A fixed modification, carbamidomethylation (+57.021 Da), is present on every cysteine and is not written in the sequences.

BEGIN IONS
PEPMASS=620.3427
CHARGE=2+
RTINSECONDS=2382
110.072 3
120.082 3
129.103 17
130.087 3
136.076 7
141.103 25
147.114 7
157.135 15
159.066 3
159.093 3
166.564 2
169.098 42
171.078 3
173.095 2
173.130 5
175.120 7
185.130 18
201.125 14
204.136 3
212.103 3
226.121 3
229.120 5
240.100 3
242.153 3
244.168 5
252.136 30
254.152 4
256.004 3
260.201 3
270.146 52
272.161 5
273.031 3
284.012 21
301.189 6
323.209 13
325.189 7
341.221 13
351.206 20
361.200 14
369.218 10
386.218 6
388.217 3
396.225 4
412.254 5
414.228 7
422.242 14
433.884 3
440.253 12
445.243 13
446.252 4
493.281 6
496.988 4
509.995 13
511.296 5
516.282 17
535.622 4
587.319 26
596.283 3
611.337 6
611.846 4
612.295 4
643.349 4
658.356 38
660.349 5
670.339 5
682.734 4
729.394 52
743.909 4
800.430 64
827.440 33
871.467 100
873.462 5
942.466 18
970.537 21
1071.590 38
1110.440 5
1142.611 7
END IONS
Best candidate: PATVAAAAAAGSGPK, 99%
Molecular formula: C53H90N16O18 | Calculated mass: 1238.6619 Da | Intensity explained: 70% | Bonds covered: 13 of 14 | From protein: Protein flightless-1 homolog (FLII, Q13045) | Location: 407-421 | Residues whose order the peaks leave open: P1-A2
Identified fragments:
y1 +K: 147.114
y2 +P: 244.168
y3 +G: 301.189
y4 +S: 388.217
y5 +G: 445.243
y6 +A: 516.282
y7 +A: 587.319
y8 +A: 658.356
y9 +A: 729.394
y10 +A: 800.430
y11 +A: 871.467
y12 +V: 970.537
y13 +T: 1071.590
b2 +PA: 169.098
b3 +T: 270.146
b4 +V: 369.218
b5 +A: 440.253
b6 +A: 511.296
y1-H2O: 129.103
y1-NH3: 130.087
b3-H2O: 252.136
b4-H2O: 351.206
b5-H2O: 422.242
b6-H2O: 493.281
a2: 141.103
a3: 242.153
a4: 341.221
p-H2O^2: 611.337
AT internal: 173.095
TV-CO internal: 173.130
TV internal: 201.125
ATV-H2O internal: 254.152
ATV internal: 272.161

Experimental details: The origin of the sample is Homo sapiens. Fragmented by HCD.